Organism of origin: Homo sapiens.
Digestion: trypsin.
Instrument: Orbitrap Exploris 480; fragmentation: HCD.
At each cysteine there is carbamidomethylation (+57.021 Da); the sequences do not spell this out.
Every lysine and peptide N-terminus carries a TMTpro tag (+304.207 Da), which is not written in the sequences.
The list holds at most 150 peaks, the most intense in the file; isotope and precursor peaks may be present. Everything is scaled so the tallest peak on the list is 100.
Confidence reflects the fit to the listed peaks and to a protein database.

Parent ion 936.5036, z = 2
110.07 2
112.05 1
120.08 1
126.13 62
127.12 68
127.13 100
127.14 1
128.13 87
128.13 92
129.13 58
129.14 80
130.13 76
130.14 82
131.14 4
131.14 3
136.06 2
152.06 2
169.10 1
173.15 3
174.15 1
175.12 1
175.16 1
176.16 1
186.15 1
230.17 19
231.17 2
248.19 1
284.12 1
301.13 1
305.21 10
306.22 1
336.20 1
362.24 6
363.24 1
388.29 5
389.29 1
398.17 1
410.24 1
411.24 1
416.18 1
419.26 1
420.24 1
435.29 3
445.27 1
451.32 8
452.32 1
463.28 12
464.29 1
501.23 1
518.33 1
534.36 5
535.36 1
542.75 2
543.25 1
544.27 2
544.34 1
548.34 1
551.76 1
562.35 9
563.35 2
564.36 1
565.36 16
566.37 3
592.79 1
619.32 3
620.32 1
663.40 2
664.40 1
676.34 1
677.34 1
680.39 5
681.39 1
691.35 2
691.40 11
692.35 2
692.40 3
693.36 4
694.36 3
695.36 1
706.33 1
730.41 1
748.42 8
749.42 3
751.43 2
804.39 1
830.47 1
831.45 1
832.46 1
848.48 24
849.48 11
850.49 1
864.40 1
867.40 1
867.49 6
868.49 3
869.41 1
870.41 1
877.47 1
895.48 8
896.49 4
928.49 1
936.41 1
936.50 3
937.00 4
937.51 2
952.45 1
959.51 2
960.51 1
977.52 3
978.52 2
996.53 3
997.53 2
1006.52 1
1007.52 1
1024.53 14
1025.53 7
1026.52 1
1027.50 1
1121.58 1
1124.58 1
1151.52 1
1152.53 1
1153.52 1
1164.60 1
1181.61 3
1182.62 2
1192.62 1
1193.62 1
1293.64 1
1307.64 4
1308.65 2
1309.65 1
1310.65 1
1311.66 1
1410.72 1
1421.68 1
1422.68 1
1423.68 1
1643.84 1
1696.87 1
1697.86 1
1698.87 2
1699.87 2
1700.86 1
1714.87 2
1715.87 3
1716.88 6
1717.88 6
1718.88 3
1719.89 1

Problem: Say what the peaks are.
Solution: 451.32: y1, 565.36: y2, 680.39: y3, 751.43: y4, 848.48: y5, 977.52: y6, 1124.58: y7, 1181.61: y8, 1310.65: y9, 362.24: b1, 463.28: b2, 562.35: b3, 691.40: b4, 748.42: b5, 895.48: b6, 1024.53: b7, 1121.58: b8, 1192.62: b9, 1307.64: b10, 1421.68: b11, 548.34: y2-NH3, 830.47: y5-H2O, 831.45: y5-NH3, 959.51: y6-H2O, 445.27: b2-H2O, 544.34: b3-H2O, 730.41: b5-H2O, 877.47: b6-H2O, 1006.52: b7-H2O, 435.29: a2, 534.36: a3, 663.40: a4, 867.49: a6, 996.53: a7, 936.50: precursor(2+), 169.10: PA internal, 284.12: PAD internal, 398.17: PADN internal, 120.08: immonium F, 305.21: whole tag, 126.13: reporter, 127.12: reporter, 127.13: reporter, 127.14: reporter, 128.13: reporter, 128.13: reporter, 129.13: reporter, 129.14: reporter, 130.13: reporter, 130.14: reporter, 131.14: reporter, 131.14: reporter, 306.22: whole tag isotope, 363.24: b1 isotope, 452.32: y1 isotope, 464.29: b2 isotope, 535.36: a3 isotope, 563.35: b3 isotope, 564.36: b3 2nd isotope, 566.37: y2 isotope, 664.40: a4 isotope, 681.39: y3 isotope, 692.40: b4 isotope, 749.42: b5 isotope, 832.46: y5-NH3 isotope, 849.48: y5 isotope, 850.49: y5 2nd isotope, 868.49: a6 isotope, 896.49: b6 isotope, 937.00: precursor(2+) isotope, 937.51: precursor(2+) 2nd isotope, 960.51: y6-H2O isotope, 978.52: y6 isotope, 997.53: a7 isotope, 1007.52: b7-H2O isotope, 1025.53: b7 isotope, 1182.62: y8 isotope, 1193.62: b9 isotope, 1308.65: b10 isotope, 1309.65: b10 2nd isotope, 1311.66: y9 isotope

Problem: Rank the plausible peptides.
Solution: GTVEGFEPADNK
Confidence: confident

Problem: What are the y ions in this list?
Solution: y1, y2, y3, y4, y5, y6, y7, y8 and y9.

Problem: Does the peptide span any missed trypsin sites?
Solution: No, none.